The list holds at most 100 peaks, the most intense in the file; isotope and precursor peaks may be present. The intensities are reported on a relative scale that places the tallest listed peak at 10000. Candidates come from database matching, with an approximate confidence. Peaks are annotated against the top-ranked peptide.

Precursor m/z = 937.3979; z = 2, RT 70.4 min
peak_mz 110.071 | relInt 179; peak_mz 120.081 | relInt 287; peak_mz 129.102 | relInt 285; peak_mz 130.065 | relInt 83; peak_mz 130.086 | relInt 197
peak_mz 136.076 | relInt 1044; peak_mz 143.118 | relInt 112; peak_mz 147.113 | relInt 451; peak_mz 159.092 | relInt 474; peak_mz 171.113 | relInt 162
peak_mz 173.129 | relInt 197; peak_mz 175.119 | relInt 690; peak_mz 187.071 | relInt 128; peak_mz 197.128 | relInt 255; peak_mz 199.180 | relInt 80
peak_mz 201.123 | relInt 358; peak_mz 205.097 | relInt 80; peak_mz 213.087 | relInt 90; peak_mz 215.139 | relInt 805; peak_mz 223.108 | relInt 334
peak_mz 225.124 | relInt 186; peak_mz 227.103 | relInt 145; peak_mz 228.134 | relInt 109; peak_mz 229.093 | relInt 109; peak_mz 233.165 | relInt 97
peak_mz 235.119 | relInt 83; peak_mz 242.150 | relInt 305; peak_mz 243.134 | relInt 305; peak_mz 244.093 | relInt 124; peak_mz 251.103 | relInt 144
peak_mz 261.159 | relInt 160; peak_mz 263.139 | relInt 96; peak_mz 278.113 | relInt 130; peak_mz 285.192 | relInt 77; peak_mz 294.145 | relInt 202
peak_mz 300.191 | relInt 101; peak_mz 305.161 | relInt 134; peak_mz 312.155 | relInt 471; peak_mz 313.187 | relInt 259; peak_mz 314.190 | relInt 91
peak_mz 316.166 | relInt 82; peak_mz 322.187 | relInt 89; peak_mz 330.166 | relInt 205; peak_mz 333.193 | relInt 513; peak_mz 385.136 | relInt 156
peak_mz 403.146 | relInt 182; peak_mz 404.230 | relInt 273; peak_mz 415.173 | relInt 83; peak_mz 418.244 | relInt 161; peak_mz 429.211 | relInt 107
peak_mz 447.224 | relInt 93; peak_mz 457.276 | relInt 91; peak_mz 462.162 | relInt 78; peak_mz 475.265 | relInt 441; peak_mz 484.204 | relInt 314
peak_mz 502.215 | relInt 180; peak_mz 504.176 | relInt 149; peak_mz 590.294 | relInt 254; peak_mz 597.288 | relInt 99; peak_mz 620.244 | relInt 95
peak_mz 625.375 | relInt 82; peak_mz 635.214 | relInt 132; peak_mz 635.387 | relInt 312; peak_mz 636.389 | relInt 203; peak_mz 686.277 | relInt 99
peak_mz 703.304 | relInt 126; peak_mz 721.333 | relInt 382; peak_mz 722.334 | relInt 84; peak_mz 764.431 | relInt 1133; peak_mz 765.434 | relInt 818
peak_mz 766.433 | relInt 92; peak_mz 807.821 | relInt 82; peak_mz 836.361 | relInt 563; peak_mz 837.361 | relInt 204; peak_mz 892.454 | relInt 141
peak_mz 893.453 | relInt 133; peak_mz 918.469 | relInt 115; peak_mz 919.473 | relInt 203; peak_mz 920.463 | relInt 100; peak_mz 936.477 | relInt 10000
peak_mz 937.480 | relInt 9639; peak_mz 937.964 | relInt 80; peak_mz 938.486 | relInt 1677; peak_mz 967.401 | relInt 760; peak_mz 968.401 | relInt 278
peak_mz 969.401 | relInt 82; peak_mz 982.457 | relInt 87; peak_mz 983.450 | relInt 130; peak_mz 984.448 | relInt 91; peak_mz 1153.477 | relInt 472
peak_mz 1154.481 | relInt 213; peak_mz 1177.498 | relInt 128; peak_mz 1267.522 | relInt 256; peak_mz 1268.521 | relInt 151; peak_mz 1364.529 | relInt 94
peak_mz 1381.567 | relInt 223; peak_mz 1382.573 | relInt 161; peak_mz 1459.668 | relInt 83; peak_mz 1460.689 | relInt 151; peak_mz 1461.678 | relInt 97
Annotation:
| m/z | ion |
|---|---|
| 147.113 | y1 +K |
| 333.193 | y2 +W |
| 404.230 | y3 +A |
| 475.265 | y4 +A |
| 590.294 | y5 +D |
| 721.333 | y6 +M |
| 836.361 | y7 +D |
| 967.401 | y8 +M |
| 484.204 | y8++ |
| 1267.522 | y10 +NW |
| 1381.567 | y11 +N |
| 243.134 | b2 +EL |
| 330.166 | b3 +S |
| 129.102 | y1-H2O |
| 130.086 | y1-NH3 |
| 316.166 | y2-NH3 |
| 1364.529 | y11-NH3 |
| 807.821 | y13-NH3++ |
| 225.124 | b2-H2O |
| 312.155 | b3-H2O |
| 703.304 | b6-H2O |
| 215.139 | a2 |
| 173.129 | LS-CO internal |
| 187.071 | DA internal |
| 201.123 | LS internal |
| 223.108 | SY-CO internal |
| 229.093 | NN internal |
| 251.103 | SY internal |
| 278.113 | YN internal |
| 415.173 | NNW internal |
| 136.076 | Imm-Y |
| 159.092 | Imm-W |
| 722.334 | y6 isotope |
| 837.361 | y7 isotope |
| 968.401 | y8 isotope |
| 969.401 | y8 2nd isotope |
| 1268.521 | y10 isotope |
| 1382.573 | y11 isotope |
Possible identities:
1. ELSYNNWMDMDAAWK - secure, 99%
Monoisotopic mass: 1872.7811 Da
Matched intensity: 26%
Backbone bonds with an ion: 12 of 14
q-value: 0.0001
Protein: Bifunctional purine biosynthesis protein PurH (purH, A0A857DFQ9)
Residues: 247-261

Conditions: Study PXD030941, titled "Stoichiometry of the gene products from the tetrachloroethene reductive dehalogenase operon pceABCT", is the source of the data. Sample organism: Dehalobacter restrictus. Digestion was done with trypsin. The instrument was Orbitrap Exploris 480, and the fragmentation method was HCD.